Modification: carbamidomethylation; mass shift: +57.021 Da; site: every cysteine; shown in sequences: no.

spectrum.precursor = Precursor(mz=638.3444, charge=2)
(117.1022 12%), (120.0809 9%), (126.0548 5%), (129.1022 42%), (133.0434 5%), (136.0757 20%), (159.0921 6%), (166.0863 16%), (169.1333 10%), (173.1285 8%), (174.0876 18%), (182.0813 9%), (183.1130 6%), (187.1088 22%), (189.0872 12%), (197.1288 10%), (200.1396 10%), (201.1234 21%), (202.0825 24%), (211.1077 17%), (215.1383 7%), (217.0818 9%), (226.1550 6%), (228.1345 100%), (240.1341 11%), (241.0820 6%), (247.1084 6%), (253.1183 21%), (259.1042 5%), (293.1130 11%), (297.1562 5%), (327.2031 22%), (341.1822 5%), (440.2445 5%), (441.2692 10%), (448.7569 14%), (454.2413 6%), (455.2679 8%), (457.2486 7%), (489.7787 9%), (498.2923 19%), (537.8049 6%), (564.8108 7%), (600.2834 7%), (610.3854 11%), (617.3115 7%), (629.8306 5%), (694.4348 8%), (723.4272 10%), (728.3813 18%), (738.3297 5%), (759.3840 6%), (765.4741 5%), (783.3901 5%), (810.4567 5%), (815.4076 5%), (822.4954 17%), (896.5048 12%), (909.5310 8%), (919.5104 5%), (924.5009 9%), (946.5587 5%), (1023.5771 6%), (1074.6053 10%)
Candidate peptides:
* NSGANRKPVVSF (0.99)
Modified residues: none
Precursor error: +0.9 ppm
Share of listed intensity explained: 23%
Bond coverage: 7 of 11
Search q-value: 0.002
Taxon: Caenorhabditis elegans
Neutral mass: 1274.674 Da
Cleavage: one end was not made by the enzyme
Matched peaks:
166.09,y_1 +F
253.12,y_2 +S
1074.61,y_10
537.80,y_10^2
202.08,b_2 +NS
259.10,b_3 +G
600.28,b_6 +ANR
728.38,b_7 +K
924.50,b_9 +PV
1023.58,b_10 +V
454.24,b_9-NH3^2
174.09,a_2
896.50,a_9
629.83,parent-NH3^2
120.08,imm. F

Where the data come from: The sample was prepared from Caenorhabditis elegans. Sample conditions: strain: syp-4::ha(ie29); gfp::cosa-1(meIs8); genotype: HA-tagged SYP-4, GFP-tagged COSA-1; material: meiotic nuclei from germline; time: young adult (48 hours after L1); medium: peptone-enriched nematode growth medium with E. coli OP50; treatment: bait: anti-HA antibody (SYP-4::HA); extract: anti-HA immunoprecipitation, in-gel digestion. Digestion: chymotrypsin.